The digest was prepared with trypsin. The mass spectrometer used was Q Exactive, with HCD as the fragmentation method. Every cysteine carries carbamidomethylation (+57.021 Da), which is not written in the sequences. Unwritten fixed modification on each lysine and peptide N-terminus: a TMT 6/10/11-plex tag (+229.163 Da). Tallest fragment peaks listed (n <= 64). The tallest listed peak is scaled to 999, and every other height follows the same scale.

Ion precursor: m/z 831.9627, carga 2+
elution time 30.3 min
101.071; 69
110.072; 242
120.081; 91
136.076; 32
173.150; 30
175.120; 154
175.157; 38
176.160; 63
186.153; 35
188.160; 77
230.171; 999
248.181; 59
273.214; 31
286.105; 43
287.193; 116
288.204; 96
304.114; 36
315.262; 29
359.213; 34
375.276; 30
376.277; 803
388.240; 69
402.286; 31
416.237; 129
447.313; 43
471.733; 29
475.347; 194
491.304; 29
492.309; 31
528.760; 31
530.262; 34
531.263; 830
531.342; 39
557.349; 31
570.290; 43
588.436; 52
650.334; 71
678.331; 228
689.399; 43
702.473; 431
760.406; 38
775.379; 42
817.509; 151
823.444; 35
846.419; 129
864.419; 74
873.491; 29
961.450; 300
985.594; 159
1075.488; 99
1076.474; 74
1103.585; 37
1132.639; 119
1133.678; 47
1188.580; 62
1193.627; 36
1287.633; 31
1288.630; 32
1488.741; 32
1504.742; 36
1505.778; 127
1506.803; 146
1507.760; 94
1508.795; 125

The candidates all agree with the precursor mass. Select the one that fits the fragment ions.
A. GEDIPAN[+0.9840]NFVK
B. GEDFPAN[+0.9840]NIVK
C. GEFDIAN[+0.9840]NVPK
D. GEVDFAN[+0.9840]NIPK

GEDFPAN[+0.9840]NIVK, labeled B. Series b and y, matched ions: 8 for A, 17 for B, 6 for C and 4 for D.

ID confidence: secure, 99%
Identified fragments: 376.277 (y1) | 475.347 (y2) | 588.436 (y3) | 702.473 (y4) | 817.509 (y5) | 985.594 (y7) | 1132.639 (y8) | 287.193 (b1) | 416.237 (b2) | 531.263 (b3) | 678.331 (b4) | 775.379 (b5) | 846.419 (b6) | 961.450 (b7) | 1075.488 (b8) | 1188.580 (b9) | 1287.633 (b10) | 388.240 (a2) | 650.334 (a4) | 823.444 (precursor-NH3(2+)) | 120.081 (imm. F) | 230.171 (cleaved tag) | 1288.630 (b10 13C)